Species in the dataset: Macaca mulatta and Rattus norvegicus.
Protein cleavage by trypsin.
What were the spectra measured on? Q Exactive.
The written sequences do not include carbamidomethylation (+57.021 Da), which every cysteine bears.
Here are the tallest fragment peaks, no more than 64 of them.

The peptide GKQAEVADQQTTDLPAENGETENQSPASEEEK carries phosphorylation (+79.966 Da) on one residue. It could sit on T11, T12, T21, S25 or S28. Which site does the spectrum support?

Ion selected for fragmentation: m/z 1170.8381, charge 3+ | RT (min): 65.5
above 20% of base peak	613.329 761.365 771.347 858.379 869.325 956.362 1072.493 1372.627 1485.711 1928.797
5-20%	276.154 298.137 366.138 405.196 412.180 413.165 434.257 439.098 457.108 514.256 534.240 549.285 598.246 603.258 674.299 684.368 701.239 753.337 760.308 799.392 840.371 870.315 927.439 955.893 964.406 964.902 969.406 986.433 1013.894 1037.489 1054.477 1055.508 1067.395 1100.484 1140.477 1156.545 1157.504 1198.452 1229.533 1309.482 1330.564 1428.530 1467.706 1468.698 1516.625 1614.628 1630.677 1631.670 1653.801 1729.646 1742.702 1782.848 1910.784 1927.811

The site is S28: GKQAEVADQQTTDLPAENGETENQSPAS(ph)EEEK. S28 fits y5 at 701.239 and y7 at 869.325; the alternative, S25, fails to. With the modification on S28 there is a fit to y5 at 701.239, y7 at 869.325 and y10 at 1198.452; with it on T21 there is not. Compatible with y7 at 869.325, y8 at 956.362 and b14 at 1485.711: S28. Not compatible: T12.

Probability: 99%
Annotated peaks: 276.154 y2, 298.137 int PAE, 405.196 y3, 412.180 int PAEN, 514.256 b5, 534.240 y4, 598.246 int PAENGE, 603.258 y5-H3PO4, 613.329 b6, 674.299 y6-H3PO4, 684.368 b7, 701.239 y5, 771.347 y7-H3PO4, 799.392 b8, 858.379 y8-H3PO4, 869.325 y7, 927.439 b9, 956.362 y8, 964.406 y18-H3PO4²⁺, 964.902 y18-H3PO4²⁺ M+1, 986.433 y9-H3PO4, 1037.489 b10-H2O, 1055.508 b10, 1067.395 y9-NH3, 1100.484 y10-H3PO4, 1156.545 b11, 1198.452 y10, 1229.533 y11-H3PO4, 1309.482 y11-H2O, 1330.564 y12-H3PO4, 1372.627 b13, 1428.530 y12, 1467.706 b14-H2O, 1468.698 b14-NH3, 1485.711 b14, 1516.625 y14-H3PO4, 1614.628 y14, 1630.677 y15-H3PO4, 1631.670 y15-H3PO4 M+1, 1653.801 b16, 1782.848 b17, 1927.811 y18-H3PO4